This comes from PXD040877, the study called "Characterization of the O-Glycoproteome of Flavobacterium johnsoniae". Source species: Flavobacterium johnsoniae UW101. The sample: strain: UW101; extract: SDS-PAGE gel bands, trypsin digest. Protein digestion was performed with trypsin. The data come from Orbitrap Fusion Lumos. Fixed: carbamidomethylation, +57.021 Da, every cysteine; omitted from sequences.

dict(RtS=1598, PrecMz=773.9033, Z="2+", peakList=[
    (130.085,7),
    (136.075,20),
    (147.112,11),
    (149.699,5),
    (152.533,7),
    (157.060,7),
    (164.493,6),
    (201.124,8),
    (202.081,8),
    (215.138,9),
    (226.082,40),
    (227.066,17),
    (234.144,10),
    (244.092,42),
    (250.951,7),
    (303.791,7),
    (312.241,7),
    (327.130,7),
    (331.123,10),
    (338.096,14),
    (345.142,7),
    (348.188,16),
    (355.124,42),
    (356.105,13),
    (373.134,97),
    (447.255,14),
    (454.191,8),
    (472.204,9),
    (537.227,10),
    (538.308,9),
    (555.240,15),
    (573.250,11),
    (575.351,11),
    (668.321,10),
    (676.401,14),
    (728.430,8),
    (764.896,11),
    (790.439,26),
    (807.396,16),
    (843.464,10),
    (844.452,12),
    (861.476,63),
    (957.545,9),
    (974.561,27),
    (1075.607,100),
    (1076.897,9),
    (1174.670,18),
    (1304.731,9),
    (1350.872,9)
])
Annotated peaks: [(147.112, "y1 +K"), (234.144, "y2 +S"), (348.188, "y3 +N"), (447.255, "y4 +V"), (575.351, "y5 +K"), (676.401, "y6 +T"), (790.439, "y7 +N"), (861.476, "y8 +A"), (974.561, "y9 +L"), (1075.607, "y10 +T"), (538.308, "y10^2"), (1174.670, "y11 +V"), (244.092, "b2 +[Acetyl]-SN"), (373.134, "b3 +E"), (472.204, "b4 +V"), (573.250, "b5 +T"), (130.085, "y1-17"), (843.464, "y8-18"), (844.452, "y8-17"), (226.082, "b2-18"), (227.066, "b2-17"), (355.124, "b3-18"), (356.105, "b3-17"), (454.191, "b4-18"), (555.240, "b5-18"), (668.321, "b6-18"), (345.142, "a3"), (764.896, "precursor-18^2"), (201.124, "internal-VT"), (202.081, "internal-NS"), (215.138, "internal-TL")]
Candidate sequences:
1. [Acetyl]-SNEVTLANTKVNSK [highly likely]
PTMs: acetylation on the N-terminus; Elemental formula: C64H111N19O25; Monoisotopic mass: 1545.7999 Da; Error: -5.0 ppm; Explained intensity: 81%; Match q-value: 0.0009; Source protein: Outer membrane efflux protein (Fjoh_4902, A5FA64); Organism: Flavobacterium johnsoniae; Neutral mass: 1545.792 Da; Residues whose order the peaks leave open: S1-N2